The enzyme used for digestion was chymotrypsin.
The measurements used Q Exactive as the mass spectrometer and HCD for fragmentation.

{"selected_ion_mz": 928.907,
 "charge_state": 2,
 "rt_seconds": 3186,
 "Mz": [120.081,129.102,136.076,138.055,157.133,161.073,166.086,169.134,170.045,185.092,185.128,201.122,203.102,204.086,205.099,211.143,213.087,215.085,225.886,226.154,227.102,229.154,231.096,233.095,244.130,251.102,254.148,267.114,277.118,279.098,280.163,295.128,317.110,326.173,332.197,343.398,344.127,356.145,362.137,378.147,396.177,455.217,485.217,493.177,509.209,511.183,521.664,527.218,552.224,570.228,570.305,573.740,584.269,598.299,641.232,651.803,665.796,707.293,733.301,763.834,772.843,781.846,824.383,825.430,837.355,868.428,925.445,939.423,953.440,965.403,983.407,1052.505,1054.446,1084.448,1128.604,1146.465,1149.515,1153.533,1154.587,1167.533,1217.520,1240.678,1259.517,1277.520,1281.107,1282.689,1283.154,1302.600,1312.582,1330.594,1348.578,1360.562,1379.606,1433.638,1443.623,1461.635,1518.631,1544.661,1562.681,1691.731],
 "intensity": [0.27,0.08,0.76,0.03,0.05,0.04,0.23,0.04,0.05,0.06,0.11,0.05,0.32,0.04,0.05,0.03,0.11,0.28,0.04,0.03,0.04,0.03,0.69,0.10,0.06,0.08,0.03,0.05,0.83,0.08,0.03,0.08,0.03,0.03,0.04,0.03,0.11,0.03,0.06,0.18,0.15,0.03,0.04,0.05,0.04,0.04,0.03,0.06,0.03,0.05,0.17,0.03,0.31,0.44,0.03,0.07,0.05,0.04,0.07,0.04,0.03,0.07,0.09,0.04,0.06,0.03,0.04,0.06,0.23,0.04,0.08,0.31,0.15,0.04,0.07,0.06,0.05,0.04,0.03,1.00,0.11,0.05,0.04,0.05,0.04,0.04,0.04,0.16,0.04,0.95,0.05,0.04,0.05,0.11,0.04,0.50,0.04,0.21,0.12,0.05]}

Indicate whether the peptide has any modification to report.
The answer is no.

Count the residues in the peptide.
15 residues in total.

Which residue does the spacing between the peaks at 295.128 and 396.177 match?
The residue mass of threonine (T) is 101.048, which matches the gap of 101.049.

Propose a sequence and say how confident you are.
1) IAFEHPEEVDYMTEF, confident, 99%

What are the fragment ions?
1167.53 -> b(10), 1330.59 -> b(11), 277.12 -> y(2)-H2O, 136.08 -> imm Y, 231.10 -> internal TE, 1461.64 -> b(12), 598.30 -> b(5), 203.10 -> internal TE-CO, 1052.51 -> b(9), 584.27 -> b(10)(2+), 215.09 -> internal MT-H2O, 120.08 -> imm F, 953.44 -> b(8), 166.09 -> y(1), 1544.66 -> b(13)-H2O, 570.31 -> a(5), 1302.60 -> a(11), 396.18 -> y(3), 1562.68 -> b(13), 1433.64 -> a(12), 213.09 -> internal TE-H2O, 344.13 -> internal MTE-H2O, 185.13 -> b(2), 233.10 -> internal MT, 295.13 -> y(2), 279.10 -> internal DY, 251.10 -> internal DY-CO, 733.30 -> internal PEEVDY, 781.85 -> b(13)(2+), 527.22 -> y(4), 837.36 -> b(14)-H2O(2+), 362.14 -> internal MTE, 205.10 -> internal MT-CO, 665.80 -> b(11)(2+), 157.13 -> a(2), 1691.73 -> b(14), 1149.52 -> b(10)-H2O, 1312.58 -> b(11)-H2O, 485.22 -> internal AFEH, 1259.52 -> y(10), 227.10 -> internal PE, 925.45 -> a(8), 1443.62 -> b(12)-H2O, 332.20 -> b(3), 511.18 -> internal DYMT, 509.21 -> y(4)-H2O, 772.84 -> b(13)-H2O(2+), 455.22 -> internal PEEV, 356.15 -> internal PEE

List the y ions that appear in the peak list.
y1, y2, y3, y4 and y10.

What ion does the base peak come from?
Ion: b(10). m/z: 1167.533. Corresponds to the first 10 residues (IAFEHPEEVD), charge 1+.

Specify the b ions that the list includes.
b2, b3, b5, b8, b9, b10, b11, b12, b13 and b14.

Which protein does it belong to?
Reticulocalbin-2 (RCN2, Q14257), residues 175 to 189.